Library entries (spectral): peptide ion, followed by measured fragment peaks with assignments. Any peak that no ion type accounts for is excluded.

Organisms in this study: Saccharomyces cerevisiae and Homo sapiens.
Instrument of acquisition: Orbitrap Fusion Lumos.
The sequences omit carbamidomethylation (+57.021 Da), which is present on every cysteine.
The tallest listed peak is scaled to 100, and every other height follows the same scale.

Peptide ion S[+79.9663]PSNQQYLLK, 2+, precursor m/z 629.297
m=580.31 h=100 = parent-H3PO4 2+
m=906.50 h=21 = y7
m=147.11 h=21 = y1
m=254.11 h=16 = b3-H3PO4
m=260.20 h=15 = y2
m=129.10 h=14 = y1-H2O
m=787.33 h=9 = b7-H3PO4
m=900.42 h=9 = b8-H3PO4
m=993.54 h=9 = y8
m=265.06 h=9 = b2
m=536.34 h=9 = y4
m=792.46 h=9 = y6
m=130.09 h=8 = y1-NH3
m=624.27 h=7 = b6-H3PO4
m=136.08 h=7 = imm(Y)
m=1013.50 h=7 = b9-H3PO4
m=545.80 h=7 = y9 2+
m=775.44 h=7 = y6-NH3
m=664.40 h=5 = y5
m=975.53 h=5 = y8-H2O
Posterior probability: 99%

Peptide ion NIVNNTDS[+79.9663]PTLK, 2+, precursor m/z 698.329
m=200.14 h=100 = a2
m=228.13 h=54 = b2
m=1168.53 h=40 = y10
m=1069.46 h=34 = y9
m=1070.55 h=27 = y10-H3PO4
m=971.48 h=24 = y9-H3PO4
m=458.30 h=20 = y4
m=327.20 h=16 = b3
m=955.42 h=16 = y8
m=1052.43 h=12 = y9-NH3
m=857.44 h=10 = y8-H3PO4
m=743.40 h=9 = y7-H3PO4
m=625.30 h=9 = y5
m=1151.51 h=8 = y10-NH3
m=841.37 h=7 = y7
m=740.32 h=7 = y6
m=642.35 h=6 = y6-H3PO4
m=1150.52 h=5 = y10-H2O
m=1051.45 h=5 = y9-H2O
m=129.10 h=5 = y1-H2O
m=526.72 h=5 = y9-NH3 2+
Posterior probability: 98%

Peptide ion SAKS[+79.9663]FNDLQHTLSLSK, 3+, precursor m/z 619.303
m=586.64 h=100 = parent-H3PO4 3+
m=736.38 h=80 = y13-H3PO4 2+
m=785.45 h=67 = y7
m=648.39 h=52 = y6
m=234.14 h=40 = y2
m=613.30 h=36 = parent-H2O 3+
m=800.42 h=34 = y14-H3PO4 2+
m=393.23 h=33 = y7 2+
m=566.95 h=33 = y14 3+ M+1
m=830.31 h=28 = b7
m=513.80 h=24 = y9 2+
m=913.50 h=24 = y8
m=701.87 h=22 = y12 2+
m=547.34 h=22 = y5
m=566.61 h=21 = y14 3+
m=732.33 h=21 = b7-H3PO4
m=434.26 h=18 = y4
m=767.44 h=17 = y7-H2O
m=628.33 h=16 = y11 2+
m=845.41 h=16 = b8-H3PO4
m=287.17 h=15 = b3
m=785.36 h=15 = y13 2+
m=159.08 h=13 = b2
m=973.46 h=13 = b9-H3PO4
m=216.13 h=12 = y2-H2O
m=448.25 h=11 = y8-H2O 2+
m=746.33 h=11 = b13-H2O 2+
m=896.48 h=10 = y8-NH3
m=571.31 h=10 = y10 2+
m=356.19 h=10 = b4-H3PO4
Posterior probability: 99%

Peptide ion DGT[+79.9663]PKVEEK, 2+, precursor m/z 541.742
m=492.75 h=100 = parent-H3PO4 2+
m=729.41 h=63 = y6
m=406.73 h=63 = y7-H3PO4 2+
m=276.15 h=34 = y2
m=435.24 h=30 = y8-H3PO4 2+
m=258.14 h=28 = y2-H2O
m=807.33 h=27 = b7
m=129.10 h=27 = y1-H2O
m=354.07 h=26 = b3
m=147.11 h=25 = y1
m=709.35 h=17 = b7-H3PO4
m=256.09 h=17 = b3-H3PO4
m=936.37 h=15 = b8
m=365.21 h=14 = y6 2+
m=838.39 h=13 = b8-H3PO4
m=533.23 h=13 = parent-NH3 2+
m=130.09 h=12 = y1-NH3
m=504.27 h=10 = y4
m=532.74 h=10 = parent-H2O 2+
m=484.23 h=10 = y8 2+
m=583.31 h=9 = int(PKVEE)
m=711.40 h=7 = y6-H2O
m=226.15 h=6 = int(PK)
m=454.26 h=6 = int(PKVE)
m=678.28 h=5 = b6
m=632.36 h=5 = y5
Posterior probability: 99%